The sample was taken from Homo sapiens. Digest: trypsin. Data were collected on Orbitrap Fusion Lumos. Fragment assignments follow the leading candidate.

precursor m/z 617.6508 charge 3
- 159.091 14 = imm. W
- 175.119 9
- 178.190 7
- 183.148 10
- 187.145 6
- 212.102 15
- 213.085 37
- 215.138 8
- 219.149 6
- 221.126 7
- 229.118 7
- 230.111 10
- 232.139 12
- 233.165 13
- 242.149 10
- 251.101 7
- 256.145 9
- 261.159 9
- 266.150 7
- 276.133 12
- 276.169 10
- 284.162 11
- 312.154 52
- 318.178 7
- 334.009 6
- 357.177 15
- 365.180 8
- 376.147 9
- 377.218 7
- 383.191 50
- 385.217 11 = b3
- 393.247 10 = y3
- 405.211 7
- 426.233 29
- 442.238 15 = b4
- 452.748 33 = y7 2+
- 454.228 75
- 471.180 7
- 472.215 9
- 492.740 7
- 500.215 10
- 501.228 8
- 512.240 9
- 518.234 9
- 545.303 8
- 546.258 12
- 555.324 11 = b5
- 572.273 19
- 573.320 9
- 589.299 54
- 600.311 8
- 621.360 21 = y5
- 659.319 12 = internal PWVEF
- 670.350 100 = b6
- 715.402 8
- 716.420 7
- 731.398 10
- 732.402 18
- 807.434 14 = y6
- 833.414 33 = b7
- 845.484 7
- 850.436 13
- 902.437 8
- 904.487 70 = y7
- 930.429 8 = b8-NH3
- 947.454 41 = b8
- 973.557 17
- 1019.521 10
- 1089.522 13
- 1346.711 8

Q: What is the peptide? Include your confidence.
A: RLDGIDYNPWVEFVK
Reliability: 0.99

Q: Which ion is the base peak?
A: m/z 670.350, ion b6, the first 6 residues (RLDGID), charge 1+.

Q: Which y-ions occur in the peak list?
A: y3, y5, y6 and y7.

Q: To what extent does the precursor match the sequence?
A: -3.1 ppm, based on a calculated m/z of 617.6527.

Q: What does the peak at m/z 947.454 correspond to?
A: Ion b8 is the peak at m/z 947.454: the first 8 residues (RLDGIDYN), charge 1+.